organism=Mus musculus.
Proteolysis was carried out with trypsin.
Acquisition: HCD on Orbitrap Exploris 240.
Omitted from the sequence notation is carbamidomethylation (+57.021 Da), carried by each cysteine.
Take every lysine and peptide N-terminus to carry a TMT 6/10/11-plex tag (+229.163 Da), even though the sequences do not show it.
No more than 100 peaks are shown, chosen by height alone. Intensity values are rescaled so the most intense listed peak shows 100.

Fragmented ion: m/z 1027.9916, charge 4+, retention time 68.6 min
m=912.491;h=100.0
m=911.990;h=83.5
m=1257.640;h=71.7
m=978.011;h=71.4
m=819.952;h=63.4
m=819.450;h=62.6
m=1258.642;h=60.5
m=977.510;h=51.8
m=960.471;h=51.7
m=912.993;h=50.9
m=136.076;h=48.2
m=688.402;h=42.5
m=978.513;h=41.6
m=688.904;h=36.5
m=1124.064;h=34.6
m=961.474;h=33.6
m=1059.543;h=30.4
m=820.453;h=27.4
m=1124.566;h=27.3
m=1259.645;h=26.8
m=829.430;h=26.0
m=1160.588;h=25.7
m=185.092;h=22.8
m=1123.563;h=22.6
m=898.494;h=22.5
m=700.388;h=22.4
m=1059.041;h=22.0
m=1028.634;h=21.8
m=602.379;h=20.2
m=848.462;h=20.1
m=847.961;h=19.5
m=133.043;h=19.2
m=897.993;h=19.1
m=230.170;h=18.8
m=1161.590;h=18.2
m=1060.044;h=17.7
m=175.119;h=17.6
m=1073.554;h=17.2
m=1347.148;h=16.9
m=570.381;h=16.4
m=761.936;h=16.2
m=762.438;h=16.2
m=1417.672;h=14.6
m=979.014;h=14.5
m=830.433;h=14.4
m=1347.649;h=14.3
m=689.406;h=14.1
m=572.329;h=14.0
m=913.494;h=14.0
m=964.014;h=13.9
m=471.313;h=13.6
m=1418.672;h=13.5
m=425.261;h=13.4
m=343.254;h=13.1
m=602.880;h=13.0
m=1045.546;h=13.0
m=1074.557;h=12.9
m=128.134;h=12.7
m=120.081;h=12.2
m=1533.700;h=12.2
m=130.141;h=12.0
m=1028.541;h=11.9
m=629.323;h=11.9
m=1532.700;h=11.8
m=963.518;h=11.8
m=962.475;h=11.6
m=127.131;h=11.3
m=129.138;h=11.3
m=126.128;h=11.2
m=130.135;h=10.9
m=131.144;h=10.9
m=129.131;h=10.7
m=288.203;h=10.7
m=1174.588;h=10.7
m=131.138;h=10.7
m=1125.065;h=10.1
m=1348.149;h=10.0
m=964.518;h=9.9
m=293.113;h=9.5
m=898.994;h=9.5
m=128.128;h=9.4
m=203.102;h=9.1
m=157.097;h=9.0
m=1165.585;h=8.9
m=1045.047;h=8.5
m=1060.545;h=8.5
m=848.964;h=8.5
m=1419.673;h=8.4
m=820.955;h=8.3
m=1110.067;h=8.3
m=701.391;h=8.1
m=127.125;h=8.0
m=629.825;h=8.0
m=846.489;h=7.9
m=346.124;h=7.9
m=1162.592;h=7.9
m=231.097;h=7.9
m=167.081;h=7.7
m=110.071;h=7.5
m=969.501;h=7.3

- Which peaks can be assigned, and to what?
  175.119 -> y1, 288.203 -> y2, 425.261 -> y3, 572.329 -> y4, 700.388 -> y5, 829.430 -> y6, 960.471 -> y7, 1073.554 -> y8, 1160.588 -> y9, 1257.640 -> y10, 629.323 -> y10++, 1417.672 -> y11, 1532.700 -> y12, 343.254 -> b1, 471.313 -> b2, 570.381 -> b3, 846.489 -> b5, 602.379 -> b6++, 688.402 -> b8++, 761.936 -> b9++, 819.450 -> b10++, 847.961 -> b11++, 911.990 -> b12++, 977.510 -> b13++, 1059.041 -> b14++, 1123.563 -> b15++, 157.097 -> int(PS-CO), 167.081 -> int(PS-H2O), 185.092 -> int(PS), 203.102 -> int(TT), 231.097 -> int(ET), 293.113 -> int(YE), 346.124 -> int(TED), 110.071 -> imm. H, 120.081 -> imm. F, 133.043 -> imm. C(cam), 136.076 -> imm. Y, 230.170 -> cleaved tag, 126.128 -> reporter, 127.125 -> reporter, 127.131 -> reporter, 128.128 -> reporter, 128.134 -> reporter, 129.131 -> reporter, 129.138 -> reporter, 130.135 -> reporter, 130.141 -> reporter, 131.138 -> reporter, 131.144 -> reporter, 602.880 -> b6++ iso1, 629.825 -> y10++ iso1, 688.904 -> b8++ iso1, 689.406 -> b8++ iso2, 701.391 -> y5 iso1, 762.438 -> b9++ iso1, 819.952 -> b10++ iso1, 820.453 -> b10++ iso2, 820.955 -> b10++ iso3, 830.433 -> y6 iso1, 848.462 -> b11++ iso1, 848.964 -> b11++ iso2, 912.491 -> b12++ iso1, 912.993 -> b12++ iso2, 913.494 -> b12++ iso3, 961.474 -> y7 iso1, 962.475 -> y7 iso2, 978.011 -> b13++ iso1, 978.513 -> b13++ iso2, 979.014 -> b13++ iso3, 1059.543 -> b14++ iso1, 1060.044 -> b14++ iso2, 1060.545 -> b14++ iso3, 1074.557 -> y8 iso1, 1124.064 -> b15++ iso1, 1124.566 -> b15++ iso2, 1125.065 -> b15++ iso3, 1161.590 -> y9 iso1, 1162.592 -> y9 iso2, 1258.642 -> y10 iso1, 1259.645 -> y10 iso2, 1418.672 -> y11 iso1, 1419.673 -> y11 iso2, 1533.700 -> y12 iso1

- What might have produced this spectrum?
  IQVFEKGDFN(+0.98)GQMYETTEDCPSIMEQFHLR
Certainty: near certain, 99%

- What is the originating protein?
  Gamma-crystallin S (Crygs, O35486), residues 96 to 125.

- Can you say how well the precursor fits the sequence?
  The expected m/z is 1027.9928, making the error -1.2 ppm.

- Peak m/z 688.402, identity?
  m/z: 688.402 | Ion: b8++ | Description: the first 8 residues (IQVFEKGD), charge 2+